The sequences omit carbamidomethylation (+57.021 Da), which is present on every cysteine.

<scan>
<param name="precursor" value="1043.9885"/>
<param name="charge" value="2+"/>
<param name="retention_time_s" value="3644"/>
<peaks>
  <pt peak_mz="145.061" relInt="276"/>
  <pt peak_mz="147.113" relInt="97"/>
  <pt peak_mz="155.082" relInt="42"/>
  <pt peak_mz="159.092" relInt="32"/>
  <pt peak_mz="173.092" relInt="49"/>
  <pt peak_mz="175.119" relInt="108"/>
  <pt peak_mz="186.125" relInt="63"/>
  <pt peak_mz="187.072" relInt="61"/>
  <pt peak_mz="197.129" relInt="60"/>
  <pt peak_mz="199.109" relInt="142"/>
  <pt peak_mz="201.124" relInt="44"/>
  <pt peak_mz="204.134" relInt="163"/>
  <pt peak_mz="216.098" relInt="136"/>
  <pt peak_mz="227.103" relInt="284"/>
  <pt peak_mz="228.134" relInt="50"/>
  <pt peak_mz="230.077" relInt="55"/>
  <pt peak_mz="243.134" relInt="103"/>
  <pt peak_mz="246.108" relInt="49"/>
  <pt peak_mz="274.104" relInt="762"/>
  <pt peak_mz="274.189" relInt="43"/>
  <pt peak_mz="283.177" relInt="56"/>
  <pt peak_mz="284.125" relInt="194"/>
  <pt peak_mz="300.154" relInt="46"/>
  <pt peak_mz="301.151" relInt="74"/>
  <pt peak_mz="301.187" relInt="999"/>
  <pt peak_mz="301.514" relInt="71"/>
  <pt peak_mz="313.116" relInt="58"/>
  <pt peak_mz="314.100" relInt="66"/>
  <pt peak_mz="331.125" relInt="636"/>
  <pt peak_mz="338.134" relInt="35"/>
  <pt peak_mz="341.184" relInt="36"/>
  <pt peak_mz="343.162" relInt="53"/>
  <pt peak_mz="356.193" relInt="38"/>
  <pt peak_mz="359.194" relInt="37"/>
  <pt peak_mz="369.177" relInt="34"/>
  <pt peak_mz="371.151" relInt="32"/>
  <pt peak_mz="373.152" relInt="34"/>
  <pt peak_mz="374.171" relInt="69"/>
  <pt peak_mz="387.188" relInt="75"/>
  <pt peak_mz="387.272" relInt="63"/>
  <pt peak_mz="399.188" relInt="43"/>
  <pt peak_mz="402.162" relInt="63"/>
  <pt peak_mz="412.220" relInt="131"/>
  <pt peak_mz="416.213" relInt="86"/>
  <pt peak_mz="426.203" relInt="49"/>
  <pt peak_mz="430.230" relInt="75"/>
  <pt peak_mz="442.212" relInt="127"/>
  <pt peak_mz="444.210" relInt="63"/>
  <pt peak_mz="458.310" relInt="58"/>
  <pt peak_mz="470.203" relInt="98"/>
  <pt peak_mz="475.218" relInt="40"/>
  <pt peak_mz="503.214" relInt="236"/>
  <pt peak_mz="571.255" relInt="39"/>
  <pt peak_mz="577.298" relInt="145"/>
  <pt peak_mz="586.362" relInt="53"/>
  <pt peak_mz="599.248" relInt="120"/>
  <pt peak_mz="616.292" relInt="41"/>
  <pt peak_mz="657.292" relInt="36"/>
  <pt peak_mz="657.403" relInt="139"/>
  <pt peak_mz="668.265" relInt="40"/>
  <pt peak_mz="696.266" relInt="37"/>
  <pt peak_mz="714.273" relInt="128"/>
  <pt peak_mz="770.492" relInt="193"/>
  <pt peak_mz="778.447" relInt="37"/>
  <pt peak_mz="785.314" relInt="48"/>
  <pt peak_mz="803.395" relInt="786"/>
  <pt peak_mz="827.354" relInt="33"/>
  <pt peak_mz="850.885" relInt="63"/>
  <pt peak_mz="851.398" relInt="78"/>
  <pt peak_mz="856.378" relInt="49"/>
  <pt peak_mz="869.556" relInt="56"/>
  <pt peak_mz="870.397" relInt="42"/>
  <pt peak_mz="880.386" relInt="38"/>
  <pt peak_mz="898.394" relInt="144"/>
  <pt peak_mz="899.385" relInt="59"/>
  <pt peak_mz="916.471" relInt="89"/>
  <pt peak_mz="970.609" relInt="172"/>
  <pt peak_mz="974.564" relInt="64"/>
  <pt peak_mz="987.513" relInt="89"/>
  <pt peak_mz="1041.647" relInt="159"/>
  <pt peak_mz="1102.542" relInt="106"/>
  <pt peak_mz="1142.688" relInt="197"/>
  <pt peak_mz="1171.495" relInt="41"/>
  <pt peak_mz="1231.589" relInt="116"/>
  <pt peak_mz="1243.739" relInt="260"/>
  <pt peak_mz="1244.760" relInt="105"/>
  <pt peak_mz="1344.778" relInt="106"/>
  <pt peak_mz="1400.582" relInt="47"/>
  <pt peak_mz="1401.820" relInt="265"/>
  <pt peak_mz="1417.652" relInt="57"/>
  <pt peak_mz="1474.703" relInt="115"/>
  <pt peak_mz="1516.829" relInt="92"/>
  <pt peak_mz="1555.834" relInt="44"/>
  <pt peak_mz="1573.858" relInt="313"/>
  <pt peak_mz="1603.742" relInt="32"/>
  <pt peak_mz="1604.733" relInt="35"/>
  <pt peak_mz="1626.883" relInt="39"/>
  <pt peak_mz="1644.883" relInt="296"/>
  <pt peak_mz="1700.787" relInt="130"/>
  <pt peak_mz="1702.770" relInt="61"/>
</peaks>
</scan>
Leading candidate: SGELPEGWEDALPEFEPGK
P(correct): 99%
Alternatives: none found
Precursor error: +4.5 ppm
Intensity explained: 48%
Backbone bonds with an ion: 16 of 18
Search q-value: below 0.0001
Residues the ladder does not order: S1-G2, P13-E14
Identified fragments: y3 = 301.19 | y7 = 803.40 | b3 = 274.10 | b2 = 145.06 | PEFE internal = 503.21 | PEG internal = 284.13 | y2 = 204.13 | y5 = 577.30 | y4-H2O = 412.22 | y15 = 1700.79 | PEGWED internal = 714.27 | PEGWE internal = 599.25 | y11 = 1231.59 | y13 = 1474.70 | y10 = 1102.54 | PEGW internal = 470.20 | y1 = 147.11 | y8 = 916.47 | y9 = 987.51 | b4 = 387.19 | y4 = 430.23 | PEF internal = 374.17 | y2-H2O = 186.13 | y15++ = 850.89 | y12 = 1417.65 | y3-H2O = 283.18 | b8 = 856.38 | a3 = 246.11 | GEL internal = 300.15 | b11 = 1171.50 | y11++ = 616.29 | a4 = 359.19 | PEFEPG internal = 657.29 | y14 isotope = 1604.73 | b4-H2O = 369.18 | EGW internal = 373.15 | imm(W) = 159.09 | y14 = 1603.74

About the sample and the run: The sample originates from Streptomyces peucetius subsp. caesius. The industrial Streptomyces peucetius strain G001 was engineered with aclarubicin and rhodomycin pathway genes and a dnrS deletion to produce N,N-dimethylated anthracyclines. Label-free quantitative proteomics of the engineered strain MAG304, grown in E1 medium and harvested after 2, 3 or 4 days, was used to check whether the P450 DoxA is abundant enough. enzyme=trypsin. The mass spectrometer used was Q Exactive HF, with HCD as the fragmentation method.